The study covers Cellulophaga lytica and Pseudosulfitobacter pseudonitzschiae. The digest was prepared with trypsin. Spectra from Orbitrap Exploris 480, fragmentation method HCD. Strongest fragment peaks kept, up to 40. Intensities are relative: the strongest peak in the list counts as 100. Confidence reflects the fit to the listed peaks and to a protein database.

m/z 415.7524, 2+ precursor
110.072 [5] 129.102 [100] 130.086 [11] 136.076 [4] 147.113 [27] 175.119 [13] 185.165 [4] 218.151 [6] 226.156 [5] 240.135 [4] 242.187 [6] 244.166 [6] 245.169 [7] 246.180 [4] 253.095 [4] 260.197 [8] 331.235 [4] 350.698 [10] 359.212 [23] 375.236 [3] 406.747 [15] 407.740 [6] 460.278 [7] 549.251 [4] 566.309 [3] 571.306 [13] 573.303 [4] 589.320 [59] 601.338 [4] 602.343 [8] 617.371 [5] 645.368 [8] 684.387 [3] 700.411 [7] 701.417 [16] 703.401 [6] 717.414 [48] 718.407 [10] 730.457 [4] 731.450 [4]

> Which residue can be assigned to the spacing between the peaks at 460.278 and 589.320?
The gap amounts to 129.042; the matching residue is glutamate (E) at residue mass 129.043.

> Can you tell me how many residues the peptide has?
7 amino acid residues.

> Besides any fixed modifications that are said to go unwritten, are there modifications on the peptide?
No, none.

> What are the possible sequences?
IKEELAK (confidence 0.99)

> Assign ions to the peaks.
147.113 y1 +K, 218.151 y2 +A, 331.235 y3 +L, 460.278 y4 +E, 589.320 y5 +E, 717.414 y6 +K, 359.212 y6^2+, 242.187 b2 +IK, 129.102 y1-H2O, 130.086 y1-NH3, 571.306 y5-H2O, 350.698 y6-NH3^2+, 406.747 precursor-H2O^2+

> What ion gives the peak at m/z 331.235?
That's y3 at m/z 331.235, in other words the last 3 residues (LAK), charge 1+.

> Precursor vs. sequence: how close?
The calculated value is m/z 415.7527, and the resulting error is -0.8 ppm.

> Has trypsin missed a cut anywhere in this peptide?
1, C-terminal to K2.